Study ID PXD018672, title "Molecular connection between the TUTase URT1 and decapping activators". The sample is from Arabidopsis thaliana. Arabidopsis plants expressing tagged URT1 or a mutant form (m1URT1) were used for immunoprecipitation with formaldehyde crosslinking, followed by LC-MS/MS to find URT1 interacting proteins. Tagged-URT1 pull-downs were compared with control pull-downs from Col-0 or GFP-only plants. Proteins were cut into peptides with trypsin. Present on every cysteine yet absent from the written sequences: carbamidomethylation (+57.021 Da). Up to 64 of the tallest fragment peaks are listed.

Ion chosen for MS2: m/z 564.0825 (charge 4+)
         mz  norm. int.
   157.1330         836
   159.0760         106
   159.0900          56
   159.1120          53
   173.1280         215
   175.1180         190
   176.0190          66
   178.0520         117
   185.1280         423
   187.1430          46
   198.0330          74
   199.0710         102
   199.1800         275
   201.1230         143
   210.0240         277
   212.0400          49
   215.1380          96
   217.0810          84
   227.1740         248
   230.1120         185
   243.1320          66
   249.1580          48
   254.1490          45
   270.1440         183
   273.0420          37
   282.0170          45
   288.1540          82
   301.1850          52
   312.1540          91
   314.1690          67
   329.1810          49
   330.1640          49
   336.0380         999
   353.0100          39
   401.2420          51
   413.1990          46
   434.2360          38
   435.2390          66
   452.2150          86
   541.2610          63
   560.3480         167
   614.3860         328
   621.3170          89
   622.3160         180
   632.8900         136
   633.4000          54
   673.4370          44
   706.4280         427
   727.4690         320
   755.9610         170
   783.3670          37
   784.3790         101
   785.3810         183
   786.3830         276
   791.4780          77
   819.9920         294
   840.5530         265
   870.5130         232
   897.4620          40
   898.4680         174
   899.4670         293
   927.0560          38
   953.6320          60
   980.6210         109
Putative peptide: ALESLTGAVFQRPPLISAVKR [99%]
Formula: C102H173N29O28 | Explained intensity: 36% | Cleavages seen: 13 of 20 | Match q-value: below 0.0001 | Residues whose order the peaks leave open: A1-L2, Q11-R12, P13-L15, S17-K20
What each peak is: 157.1330 (a2+), 706.4280 (y12++), 185.1280 (b2+), 819.9920 (y15++), 870.5130 (y16++), 175.1180 (y1+), 230.1120 (int. TGA), 755.9610 (y13++), 560.3480 (y5+), 632.8900 (y11++), 980.6210 (y9+), 312.1540 (int. LES-H2O), 791.4780 (y14++), 314.1690 (b3+), 330.1640 (int. LES), 329.1810 (int. TGAV), 673.4370 (y6+), 927.0560 (y17++)